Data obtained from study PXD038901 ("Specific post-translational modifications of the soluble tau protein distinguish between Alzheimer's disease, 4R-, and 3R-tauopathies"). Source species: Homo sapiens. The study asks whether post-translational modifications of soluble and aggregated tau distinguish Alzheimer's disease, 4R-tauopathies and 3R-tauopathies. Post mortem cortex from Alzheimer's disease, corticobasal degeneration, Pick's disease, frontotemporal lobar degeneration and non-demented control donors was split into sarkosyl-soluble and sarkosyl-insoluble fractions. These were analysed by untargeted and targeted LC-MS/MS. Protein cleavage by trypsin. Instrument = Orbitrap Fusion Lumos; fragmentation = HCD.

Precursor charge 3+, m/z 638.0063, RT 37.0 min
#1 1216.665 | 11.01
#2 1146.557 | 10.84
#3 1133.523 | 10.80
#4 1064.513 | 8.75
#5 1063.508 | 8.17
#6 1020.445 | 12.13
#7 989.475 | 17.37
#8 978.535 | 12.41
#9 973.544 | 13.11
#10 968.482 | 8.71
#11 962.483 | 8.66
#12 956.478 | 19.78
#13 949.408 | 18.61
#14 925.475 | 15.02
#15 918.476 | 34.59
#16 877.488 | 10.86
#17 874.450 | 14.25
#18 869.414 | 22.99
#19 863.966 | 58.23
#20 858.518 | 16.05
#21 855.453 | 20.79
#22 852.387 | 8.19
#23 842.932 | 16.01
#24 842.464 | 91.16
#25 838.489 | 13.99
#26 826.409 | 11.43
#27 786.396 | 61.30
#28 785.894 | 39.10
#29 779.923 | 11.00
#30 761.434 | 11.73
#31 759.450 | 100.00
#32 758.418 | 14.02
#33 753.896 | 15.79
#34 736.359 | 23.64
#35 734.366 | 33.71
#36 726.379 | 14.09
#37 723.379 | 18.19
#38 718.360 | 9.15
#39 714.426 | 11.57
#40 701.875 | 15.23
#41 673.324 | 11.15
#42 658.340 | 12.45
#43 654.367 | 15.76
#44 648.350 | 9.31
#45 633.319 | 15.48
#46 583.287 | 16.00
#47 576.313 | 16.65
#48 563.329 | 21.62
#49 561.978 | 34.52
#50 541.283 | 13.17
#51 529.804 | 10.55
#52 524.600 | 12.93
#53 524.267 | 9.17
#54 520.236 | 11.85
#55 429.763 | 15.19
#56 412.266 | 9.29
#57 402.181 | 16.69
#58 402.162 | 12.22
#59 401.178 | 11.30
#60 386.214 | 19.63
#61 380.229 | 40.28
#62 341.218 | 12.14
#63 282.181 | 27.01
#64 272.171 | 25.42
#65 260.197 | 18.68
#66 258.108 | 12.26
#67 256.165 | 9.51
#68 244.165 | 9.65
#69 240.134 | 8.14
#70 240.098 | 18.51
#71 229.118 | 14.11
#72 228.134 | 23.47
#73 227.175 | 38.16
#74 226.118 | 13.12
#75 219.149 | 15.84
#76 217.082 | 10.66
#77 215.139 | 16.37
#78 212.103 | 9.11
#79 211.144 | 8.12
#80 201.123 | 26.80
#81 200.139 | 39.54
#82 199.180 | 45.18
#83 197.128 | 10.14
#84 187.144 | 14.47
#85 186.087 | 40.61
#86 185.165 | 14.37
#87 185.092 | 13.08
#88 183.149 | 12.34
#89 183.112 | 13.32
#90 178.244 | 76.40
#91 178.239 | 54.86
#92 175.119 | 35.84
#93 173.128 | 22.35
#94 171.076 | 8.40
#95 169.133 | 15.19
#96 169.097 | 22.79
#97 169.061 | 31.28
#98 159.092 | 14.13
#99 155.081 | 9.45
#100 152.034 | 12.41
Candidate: GQPALWDK(+43.01)DVPVYKPR
Est. probability: 40%
Other possibilities: (+43.01)-GQPALWDKDVPVYKPR (prob. 10%); something unlisted (prob. 50%)
Matched peaks (first sequence): 159.092 is imm W, 169.061 is b2-NH3, 175.119 is y1, 186.087 is b2, 272.171 is y2, 282.181 is int. PAL, 380.229 is y6++, 402.162 is int. DK(+43.01)D, 429.763 is y7++, 563.329 is y4, 576.313 is y14+++, 583.287 is int. PALWD, 723.379 is y11++, 759.450 is y6, 779.923 is y12++, 855.453 is y14-NH3++, 858.518 is y7, 863.966 is y14++, 973.544 is y8